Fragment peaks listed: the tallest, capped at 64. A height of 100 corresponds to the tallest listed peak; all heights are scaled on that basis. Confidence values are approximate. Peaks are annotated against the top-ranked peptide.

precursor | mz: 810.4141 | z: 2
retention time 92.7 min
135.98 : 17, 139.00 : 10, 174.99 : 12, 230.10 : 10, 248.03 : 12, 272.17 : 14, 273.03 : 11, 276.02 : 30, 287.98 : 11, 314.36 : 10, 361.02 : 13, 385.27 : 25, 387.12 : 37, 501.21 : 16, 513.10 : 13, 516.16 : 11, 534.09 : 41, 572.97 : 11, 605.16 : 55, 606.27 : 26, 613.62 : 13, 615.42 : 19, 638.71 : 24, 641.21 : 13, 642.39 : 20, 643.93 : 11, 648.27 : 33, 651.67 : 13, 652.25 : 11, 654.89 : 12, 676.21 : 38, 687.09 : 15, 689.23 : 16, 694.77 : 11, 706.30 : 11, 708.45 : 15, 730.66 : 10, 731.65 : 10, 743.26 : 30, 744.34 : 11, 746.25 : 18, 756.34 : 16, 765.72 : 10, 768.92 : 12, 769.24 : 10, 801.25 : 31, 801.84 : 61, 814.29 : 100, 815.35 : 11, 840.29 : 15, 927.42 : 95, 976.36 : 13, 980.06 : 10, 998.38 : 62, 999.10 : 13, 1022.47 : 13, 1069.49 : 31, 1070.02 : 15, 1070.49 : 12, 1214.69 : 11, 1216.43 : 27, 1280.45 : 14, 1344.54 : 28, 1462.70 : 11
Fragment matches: 174.99 y1, 248.03 a2, 272.17 y2, 276.02 b2, 385.27 y3, 387.12 b4-NH3, 513.10 y4, 534.09 b5-NH3, 605.16 b6-NH3, 606.27 b6-NH3 M+1, 743.26 y6, 744.34 y6 M+1, 746.25 y14 2+, 801.84 parent-H2O 2+, 814.29 y7, 815.35 y7 M+1, 927.42 y8, 998.38 y9, 1069.49 y10, 1216.43 y11, 1344.54 y13
Candidate: QFGAM[+15.9949]AAIATEQLPR
Match probability: 99%
Modifications: oxidation on M5; Formula: C70H114N20O22S; Monoisotopic mass: 1618.8137 Da; Matched intensity: 54%; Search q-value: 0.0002; Neutral mass: 1618.814 Da

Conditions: In terms of species, the sample is from Cupriavidus necator H16. Recorded for this sample: strain: H16 (ATCC 17699); material: cell pellet; medium: defined minimal medium DSM 55 modified. Proteolysis: trypsin. Note that the instrument was Orbitrap Fusion Lumos. The fragment scans are low resolution (about ±0.5 m/z).